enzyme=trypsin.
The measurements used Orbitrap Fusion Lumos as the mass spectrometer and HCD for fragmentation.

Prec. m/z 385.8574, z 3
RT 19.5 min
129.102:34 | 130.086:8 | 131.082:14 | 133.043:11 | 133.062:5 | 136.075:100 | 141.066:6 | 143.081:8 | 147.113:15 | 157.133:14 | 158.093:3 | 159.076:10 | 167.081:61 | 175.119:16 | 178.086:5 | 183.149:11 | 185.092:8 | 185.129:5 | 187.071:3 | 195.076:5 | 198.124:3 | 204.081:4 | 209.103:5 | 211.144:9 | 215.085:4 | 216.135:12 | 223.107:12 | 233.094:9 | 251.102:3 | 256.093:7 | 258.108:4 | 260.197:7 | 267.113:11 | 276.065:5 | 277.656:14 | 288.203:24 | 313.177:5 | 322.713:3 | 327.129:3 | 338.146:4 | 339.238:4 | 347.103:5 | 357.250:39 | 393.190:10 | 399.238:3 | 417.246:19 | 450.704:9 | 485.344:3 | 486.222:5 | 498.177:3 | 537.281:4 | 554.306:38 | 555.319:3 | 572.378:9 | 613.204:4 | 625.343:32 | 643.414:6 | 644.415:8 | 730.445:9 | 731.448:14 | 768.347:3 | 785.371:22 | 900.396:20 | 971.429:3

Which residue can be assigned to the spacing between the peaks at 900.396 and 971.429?
Here the gap is 71.033, a match for alanine (A) with its residue mass of 71.037.

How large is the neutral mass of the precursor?
The value is 1154.550 Da, the product of (m/z − 1.00728) and 3.

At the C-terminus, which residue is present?
R = arginine.

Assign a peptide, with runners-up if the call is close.
1. LAADC[Carbamidomethyl]AHELR (confident)

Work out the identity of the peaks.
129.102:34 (?) | 130.086:8 (?) | 131.082:14 (?) | 133.043:11 (imm(C(cam))) | 133.062:5 (?) | 136.075:100 (?) | 141.066:6 (?) | 143.081:8 (?) | 147.113:15 (?) | 157.133:14 (a2) | 158.093:3 (y1-NH3) | 159.076:10 (?) | 167.081:61 (?) | 175.119:16 (y1) | 178.086:5 (?) | 183.149:11 (?) | 185.092:8 (?) | 185.129:5 (b2) | 187.071:3 (?) | 195.076:5 (?) | 198.124:3 (?) | 204.081:4 (?) | 209.103:5 (?) | 211.144:9 (?) | 215.085:4 (?) | 216.135:12 (?) | 223.107:12 (?) | 233.094:9 (?) | 251.102:3 (?) | 256.093:7 (?) | 258.108:4 (int(AAD)) | 260.197:7 (?) | 267.113:11 (?) | 276.065:5 (?) | 277.656:14 (y4(2+)) | 288.203:24 (y2) | 313.177:5 (y5(2+)) | 322.713:3 (?) | 327.129:3 (?) | 338.146:4 (int(AHE)) | 339.238:4 (?) | 347.103:5 (int(ADC[Carbamidomethyl])) | 357.250:39 (?) | 393.190:10 (y6(2+)) | 399.238:3 (y3-H2O) | 417.246:19 (y3) | 450.704:9 (y7(2+)) | 485.344:3 (?) | 486.222:5 (y8(2+)) | 498.177:3 (int(C[Carbamidomethyl]AHE)) | 537.281:4 (y4-NH3) | 554.306:38 (y4) | 555.319:3 (?) | 572.378:9 (?) | 613.204:4 (?) | 625.343:32 (y5) | 643.414:6 (?) | 644.415:8 (?) | 730.445:9 (?) | 731.448:14 (?) | 768.347:3 (y6-NH3) | 785.371:22 (y6) | 900.396:20 (y7) | 971.429:3 (y8)

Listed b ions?
b2.

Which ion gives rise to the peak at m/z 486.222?
What appears at m/z 486.222 is y8(2+), namely the last 8 residues (ADCAHELR), charge 2+.